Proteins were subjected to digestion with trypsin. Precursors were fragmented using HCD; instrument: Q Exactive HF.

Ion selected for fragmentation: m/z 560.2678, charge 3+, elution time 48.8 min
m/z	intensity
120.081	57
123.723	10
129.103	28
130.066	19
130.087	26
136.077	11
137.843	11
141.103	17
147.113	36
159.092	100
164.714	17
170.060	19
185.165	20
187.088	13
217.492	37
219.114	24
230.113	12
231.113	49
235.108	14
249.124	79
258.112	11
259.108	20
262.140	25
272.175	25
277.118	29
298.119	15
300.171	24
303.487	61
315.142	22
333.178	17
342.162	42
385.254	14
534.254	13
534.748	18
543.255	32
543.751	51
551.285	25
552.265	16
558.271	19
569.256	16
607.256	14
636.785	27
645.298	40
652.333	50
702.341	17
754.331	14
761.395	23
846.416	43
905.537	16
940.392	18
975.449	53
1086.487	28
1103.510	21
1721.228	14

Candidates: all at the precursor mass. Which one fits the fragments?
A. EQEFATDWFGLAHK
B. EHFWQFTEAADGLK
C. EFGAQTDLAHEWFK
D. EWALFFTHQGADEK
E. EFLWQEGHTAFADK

Option: E; peptide: EFLWQEGHTAFADK. A count of matched b and y ions gives 2 for A, 1 for B, 2 for C, 1 for D and 11 for E.

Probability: 0.99
Ions assigned: 120.081 is F immonium; 129.103 is y1-H2O; 130.087 is y1-NH3; 147.113 is y1; 159.092 is W immonium; 219.114 is int(AF); 249.124 is a2; 259.108 is b2-H2O; 262.140 is y2; 272.175 is int(LW-CO); 277.118 is b2; 300.171 is int(LW); 333.178 is y3; 534.254 is y5-NH3; 543.255 is y10-H2O++; 543.751 is y10-NH3++; 551.285 is y5; 552.265 is y10++; 558.271 is b4-H2O; 636.785 is y11-NH3++; 645.298 is y11++; 652.333 is y6; 846.416 is y8; 975.449 is y9; 1086.487 is y10-NH3; 1103.510 is y10